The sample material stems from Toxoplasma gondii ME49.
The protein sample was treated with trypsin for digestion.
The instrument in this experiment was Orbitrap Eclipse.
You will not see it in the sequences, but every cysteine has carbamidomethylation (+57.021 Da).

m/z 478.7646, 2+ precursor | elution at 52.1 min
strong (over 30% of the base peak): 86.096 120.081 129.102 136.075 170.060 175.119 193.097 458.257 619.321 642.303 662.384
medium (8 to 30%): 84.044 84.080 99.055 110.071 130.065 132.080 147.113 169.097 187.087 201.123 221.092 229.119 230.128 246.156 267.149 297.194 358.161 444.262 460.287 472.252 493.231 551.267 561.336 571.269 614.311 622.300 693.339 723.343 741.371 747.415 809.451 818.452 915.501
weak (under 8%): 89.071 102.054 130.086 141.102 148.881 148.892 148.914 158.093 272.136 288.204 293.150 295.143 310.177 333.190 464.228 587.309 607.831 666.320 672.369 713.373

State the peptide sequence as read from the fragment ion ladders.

Precursor m/z = 478.7646, charge = 2+, neutral mass = 955.515 Da.

y ladder, starting at 19.018 for water plus a proton, read from the C-terminus:
y1 175.119: +156.101 = R
y2 288.204: +113.085 = L/I
y4 460.287: +172.083 = tentatively A + T, order unknown
y5 561.336: +101.049 = T
y6 662.384: +101.048 = T
y7 809.451: +147.067 = F
Gap between the last y ion and the whole peptide (MH+): 147.07 = F

Together the steps give FFTT(172.083 Da)LR, with each open stretch written as its mass. Leu and Ile weigh the same, so both are written L.

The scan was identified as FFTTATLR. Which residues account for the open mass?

Gap 172.083 -> AT (172.085)
Total: 955.513 Da calculated, 955.515 Da from the precursor.

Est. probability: 99%
Assignments:
86.096 → immonium L/I
120.081 → immonium F
158.093 → y1-NH3
175.119 → y1
267.149 → a2
288.204 → y2
295.143 → b2
460.287 → y4
561.336 → y5
662.384 → y6
809.451 → y7